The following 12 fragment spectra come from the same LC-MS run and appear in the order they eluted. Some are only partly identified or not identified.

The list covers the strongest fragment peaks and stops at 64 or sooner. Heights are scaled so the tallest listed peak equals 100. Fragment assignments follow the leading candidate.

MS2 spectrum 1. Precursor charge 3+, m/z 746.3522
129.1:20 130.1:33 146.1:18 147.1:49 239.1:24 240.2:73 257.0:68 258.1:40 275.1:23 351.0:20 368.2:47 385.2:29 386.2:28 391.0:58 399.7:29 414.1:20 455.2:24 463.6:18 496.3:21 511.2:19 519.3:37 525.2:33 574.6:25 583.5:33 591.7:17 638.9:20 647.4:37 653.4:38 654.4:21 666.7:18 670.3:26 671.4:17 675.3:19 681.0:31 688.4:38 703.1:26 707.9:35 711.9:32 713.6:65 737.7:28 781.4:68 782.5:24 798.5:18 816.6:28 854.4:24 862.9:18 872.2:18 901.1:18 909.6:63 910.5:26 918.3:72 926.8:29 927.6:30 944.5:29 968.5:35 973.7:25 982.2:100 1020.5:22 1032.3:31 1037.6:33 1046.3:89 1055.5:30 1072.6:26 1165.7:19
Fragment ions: no assignments
Rank 1: no confident match

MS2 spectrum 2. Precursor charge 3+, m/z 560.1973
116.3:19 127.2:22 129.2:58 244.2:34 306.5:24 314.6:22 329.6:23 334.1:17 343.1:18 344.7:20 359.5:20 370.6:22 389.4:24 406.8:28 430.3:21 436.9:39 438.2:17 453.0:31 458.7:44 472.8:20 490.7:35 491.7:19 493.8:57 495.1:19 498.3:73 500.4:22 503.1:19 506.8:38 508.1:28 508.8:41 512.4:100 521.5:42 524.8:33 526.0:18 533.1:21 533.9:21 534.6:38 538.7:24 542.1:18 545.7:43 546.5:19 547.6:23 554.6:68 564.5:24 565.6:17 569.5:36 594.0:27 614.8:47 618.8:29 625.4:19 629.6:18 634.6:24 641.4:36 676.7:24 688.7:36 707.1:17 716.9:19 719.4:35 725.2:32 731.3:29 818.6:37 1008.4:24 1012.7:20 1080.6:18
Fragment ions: no assignments
Rank 1: unknown

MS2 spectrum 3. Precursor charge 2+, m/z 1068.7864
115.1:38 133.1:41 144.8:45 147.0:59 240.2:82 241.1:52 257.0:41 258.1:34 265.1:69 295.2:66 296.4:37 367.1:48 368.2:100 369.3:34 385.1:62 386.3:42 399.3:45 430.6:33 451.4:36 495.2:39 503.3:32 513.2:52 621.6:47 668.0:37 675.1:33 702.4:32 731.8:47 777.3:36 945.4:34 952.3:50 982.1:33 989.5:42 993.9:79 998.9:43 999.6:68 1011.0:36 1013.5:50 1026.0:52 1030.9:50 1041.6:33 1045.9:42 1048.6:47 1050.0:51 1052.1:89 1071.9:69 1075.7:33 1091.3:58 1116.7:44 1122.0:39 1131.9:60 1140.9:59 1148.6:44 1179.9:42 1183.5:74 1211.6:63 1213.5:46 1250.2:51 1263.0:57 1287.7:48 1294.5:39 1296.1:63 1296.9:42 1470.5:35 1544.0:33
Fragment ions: no assignments
Rank 1: none found

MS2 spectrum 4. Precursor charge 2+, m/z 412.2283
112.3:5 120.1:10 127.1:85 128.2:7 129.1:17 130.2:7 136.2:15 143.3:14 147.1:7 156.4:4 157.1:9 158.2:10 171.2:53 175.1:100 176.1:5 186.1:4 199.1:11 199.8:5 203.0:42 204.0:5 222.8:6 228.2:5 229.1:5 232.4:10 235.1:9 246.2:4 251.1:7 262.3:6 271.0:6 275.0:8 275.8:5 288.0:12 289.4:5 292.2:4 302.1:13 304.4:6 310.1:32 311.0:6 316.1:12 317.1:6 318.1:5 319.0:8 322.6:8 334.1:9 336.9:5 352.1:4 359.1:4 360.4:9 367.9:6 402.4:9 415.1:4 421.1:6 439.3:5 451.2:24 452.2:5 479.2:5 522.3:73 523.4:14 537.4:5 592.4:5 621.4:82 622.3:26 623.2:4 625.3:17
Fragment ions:
mz,ion
451.2,y3
522.3,y4
621.4,y5
203.0,b2
302.1,b3
157.1,y1-H2O
175.1,y1 or a2
136.2,Y immonium
452.2,y3 iso1
523.4,y4 iso1
622.3,y5 iso1
Rank 1: AMVAYLR, 80%

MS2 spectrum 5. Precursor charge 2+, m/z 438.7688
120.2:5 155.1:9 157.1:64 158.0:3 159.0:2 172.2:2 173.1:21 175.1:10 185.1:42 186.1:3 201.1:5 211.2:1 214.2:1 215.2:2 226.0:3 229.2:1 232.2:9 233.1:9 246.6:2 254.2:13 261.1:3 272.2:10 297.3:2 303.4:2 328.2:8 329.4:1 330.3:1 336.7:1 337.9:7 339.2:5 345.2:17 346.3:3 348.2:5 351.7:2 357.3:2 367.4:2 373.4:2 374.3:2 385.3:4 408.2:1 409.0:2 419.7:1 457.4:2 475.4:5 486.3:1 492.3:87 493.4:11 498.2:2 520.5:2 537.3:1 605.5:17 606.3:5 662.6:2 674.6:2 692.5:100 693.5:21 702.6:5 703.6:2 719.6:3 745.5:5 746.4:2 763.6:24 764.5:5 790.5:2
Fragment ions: no assignments
Rank 1: not identified

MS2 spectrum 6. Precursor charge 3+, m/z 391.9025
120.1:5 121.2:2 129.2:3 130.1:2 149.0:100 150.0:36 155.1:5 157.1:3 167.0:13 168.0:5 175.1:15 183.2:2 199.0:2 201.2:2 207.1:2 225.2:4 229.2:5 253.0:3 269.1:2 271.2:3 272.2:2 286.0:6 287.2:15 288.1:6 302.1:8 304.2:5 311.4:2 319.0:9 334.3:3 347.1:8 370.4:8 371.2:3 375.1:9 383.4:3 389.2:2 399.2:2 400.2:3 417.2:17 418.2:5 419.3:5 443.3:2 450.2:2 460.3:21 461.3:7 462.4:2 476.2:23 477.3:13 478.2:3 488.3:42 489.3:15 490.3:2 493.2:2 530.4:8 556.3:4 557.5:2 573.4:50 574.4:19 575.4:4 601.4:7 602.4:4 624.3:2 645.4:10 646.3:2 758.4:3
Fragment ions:
mz,ion
175.1,y1
419.3,y3
476.2,y4
573.4,y5
287.2,y5 2+
417.2,b3
488.3,b4
601.4,b5
157.1,y1-H2O
271.2,y2-NH3
399.2,b3-H2O
400.2,b3-NH3
129.2,a1
389.2,a3
460.3,a4
120.1,F immonium
418.2,b3 iso1
489.3,b4 iso1
574.4,y5 iso1
602.4,b5 iso1
Rank 1: RLFALPGMIR, 98%
Formula: C54H92N16O11S
Theoretical neutral mass: 1172.6852 Da
Taxon: Methylorubrum extorquens

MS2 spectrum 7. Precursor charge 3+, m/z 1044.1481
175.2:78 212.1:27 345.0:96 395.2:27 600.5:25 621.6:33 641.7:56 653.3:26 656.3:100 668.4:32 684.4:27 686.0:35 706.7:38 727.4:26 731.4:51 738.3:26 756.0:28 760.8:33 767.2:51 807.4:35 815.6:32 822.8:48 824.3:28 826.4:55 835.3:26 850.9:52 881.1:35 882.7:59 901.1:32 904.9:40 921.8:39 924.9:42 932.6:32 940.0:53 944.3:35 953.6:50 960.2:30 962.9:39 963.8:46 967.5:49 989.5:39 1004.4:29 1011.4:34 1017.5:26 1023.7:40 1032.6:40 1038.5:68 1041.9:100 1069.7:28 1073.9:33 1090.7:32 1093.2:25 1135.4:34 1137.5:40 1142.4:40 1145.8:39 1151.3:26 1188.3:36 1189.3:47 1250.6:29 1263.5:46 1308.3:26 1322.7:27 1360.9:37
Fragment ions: no assignments
Rank 1: unidentified

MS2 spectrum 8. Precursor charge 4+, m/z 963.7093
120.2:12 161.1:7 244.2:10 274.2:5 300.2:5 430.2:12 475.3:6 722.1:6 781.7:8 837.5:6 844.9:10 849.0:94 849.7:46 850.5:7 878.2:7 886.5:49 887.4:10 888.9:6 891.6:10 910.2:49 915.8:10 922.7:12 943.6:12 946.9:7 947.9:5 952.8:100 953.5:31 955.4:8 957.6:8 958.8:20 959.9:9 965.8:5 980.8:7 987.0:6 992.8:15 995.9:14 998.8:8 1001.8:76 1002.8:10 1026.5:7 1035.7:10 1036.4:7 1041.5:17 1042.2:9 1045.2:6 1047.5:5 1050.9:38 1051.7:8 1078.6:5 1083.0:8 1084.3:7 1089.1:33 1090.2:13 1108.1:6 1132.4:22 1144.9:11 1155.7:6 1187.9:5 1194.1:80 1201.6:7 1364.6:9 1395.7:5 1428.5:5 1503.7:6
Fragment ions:
mz,ion
161.1,y2
274.2,y3
475.3,b4
922.7,b18 2+
980.8,b19 2+
886.5,b25 3+
1364.6,b26 2+
910.2,b26 3+
1428.5,b27 2+
952.8,b27 3+
1001.8,b28 3+
1050.9,b29 3+
1132.4,y21-H2O 2+ or y21-NH3 2+
120.2,F immonium
Rank 1: KQFAESVGENTVHGSDSADNARLEIAQFFNEADIAA, 85%
Formula: C165H251N47O60
Theoretical neutral mass: 3850.8034 Da
Taxon: Methylorubrum extorquens

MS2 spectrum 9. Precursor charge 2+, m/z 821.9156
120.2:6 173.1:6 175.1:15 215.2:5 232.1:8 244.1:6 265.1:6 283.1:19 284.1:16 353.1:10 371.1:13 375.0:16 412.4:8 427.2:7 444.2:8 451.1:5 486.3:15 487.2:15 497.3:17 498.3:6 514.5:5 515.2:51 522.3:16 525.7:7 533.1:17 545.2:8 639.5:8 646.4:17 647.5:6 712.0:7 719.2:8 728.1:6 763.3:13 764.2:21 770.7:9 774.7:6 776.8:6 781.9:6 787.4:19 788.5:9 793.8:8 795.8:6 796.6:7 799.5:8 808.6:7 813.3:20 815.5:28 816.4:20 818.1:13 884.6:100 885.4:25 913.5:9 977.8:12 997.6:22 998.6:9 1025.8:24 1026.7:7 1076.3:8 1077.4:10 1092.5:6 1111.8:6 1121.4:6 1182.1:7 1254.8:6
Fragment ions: no assignments
Rank 1: no reliable match

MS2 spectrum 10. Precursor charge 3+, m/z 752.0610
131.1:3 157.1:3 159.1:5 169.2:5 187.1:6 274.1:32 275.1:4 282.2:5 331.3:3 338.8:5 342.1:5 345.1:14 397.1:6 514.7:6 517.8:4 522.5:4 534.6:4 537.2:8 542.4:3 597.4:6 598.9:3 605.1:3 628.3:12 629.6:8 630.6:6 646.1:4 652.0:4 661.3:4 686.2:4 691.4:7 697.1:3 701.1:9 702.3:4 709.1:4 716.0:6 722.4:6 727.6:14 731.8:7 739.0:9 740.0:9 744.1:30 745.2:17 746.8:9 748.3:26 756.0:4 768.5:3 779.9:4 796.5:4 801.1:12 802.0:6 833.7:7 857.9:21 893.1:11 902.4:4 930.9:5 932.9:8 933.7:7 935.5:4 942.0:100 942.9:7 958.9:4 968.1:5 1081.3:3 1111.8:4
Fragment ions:
mz,ion
331.3,y2
629.6,y11 2+
716.0,y13 2+
744.1,y14 2+
801.1,y15 2+
857.9,y16 2+
893.1,y17 2+
942.0,y18 2+
628.3,y18 3+
159.1,b2
274.1,b3
131.1,a2
345.1,a4
Rank 1: SADVPALLGGDAAETLAEIERR, 99%
Formula: C95H160N28O35
Theoretical neutral mass: 2253.1601 Da

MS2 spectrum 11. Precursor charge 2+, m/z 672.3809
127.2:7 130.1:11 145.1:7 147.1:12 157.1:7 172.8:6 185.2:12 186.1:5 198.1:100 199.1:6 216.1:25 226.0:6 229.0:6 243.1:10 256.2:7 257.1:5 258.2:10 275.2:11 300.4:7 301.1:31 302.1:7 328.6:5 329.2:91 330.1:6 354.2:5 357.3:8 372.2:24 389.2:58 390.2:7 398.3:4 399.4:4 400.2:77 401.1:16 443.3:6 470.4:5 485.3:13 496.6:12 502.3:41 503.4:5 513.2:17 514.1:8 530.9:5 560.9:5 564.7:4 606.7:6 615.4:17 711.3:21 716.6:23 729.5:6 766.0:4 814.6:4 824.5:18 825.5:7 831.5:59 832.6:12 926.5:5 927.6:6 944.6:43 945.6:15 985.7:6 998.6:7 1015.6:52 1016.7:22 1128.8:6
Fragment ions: no assignments
Rank 1: unknown

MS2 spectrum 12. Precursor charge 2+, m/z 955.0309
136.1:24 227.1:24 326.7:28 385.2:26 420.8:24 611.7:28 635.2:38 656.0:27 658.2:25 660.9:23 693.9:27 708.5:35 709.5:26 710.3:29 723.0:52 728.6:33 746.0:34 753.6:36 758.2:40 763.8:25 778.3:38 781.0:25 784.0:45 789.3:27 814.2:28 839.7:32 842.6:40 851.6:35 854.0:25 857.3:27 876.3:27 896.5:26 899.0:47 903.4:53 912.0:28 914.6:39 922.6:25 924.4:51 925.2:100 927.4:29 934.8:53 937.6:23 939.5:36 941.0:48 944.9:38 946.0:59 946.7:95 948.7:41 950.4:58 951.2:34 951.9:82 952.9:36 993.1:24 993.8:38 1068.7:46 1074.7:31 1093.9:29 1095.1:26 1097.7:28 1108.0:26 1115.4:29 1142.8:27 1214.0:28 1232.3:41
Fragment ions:
mz,ion
857.3,y9
914.6,y10
876.3,y20 2+
385.2,b4
924.4,b11
896.5,y10-H2O or a11
946.0,parent-H2O 2+
Rank 1: ASPEAGALAGVAGAVAGTLLGR, 55%

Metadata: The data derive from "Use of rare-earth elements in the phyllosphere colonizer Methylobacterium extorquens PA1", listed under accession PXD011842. The sample was prepared from Methylorubrum extorquens PA1. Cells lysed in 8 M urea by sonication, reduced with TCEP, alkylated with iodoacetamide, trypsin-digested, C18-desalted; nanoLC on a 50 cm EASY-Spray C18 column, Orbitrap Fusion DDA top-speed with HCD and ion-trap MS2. Recorded for this sample: strain: PA1; material: bacterial cells; setting: in planta (Arabidopsis thaliana phyllosphere). Digestion was done with trypsin. The fragmentation method was HCD, and the measurements were made on Orbitrap Fusion. Fragment tolerance: 0.5 m/z.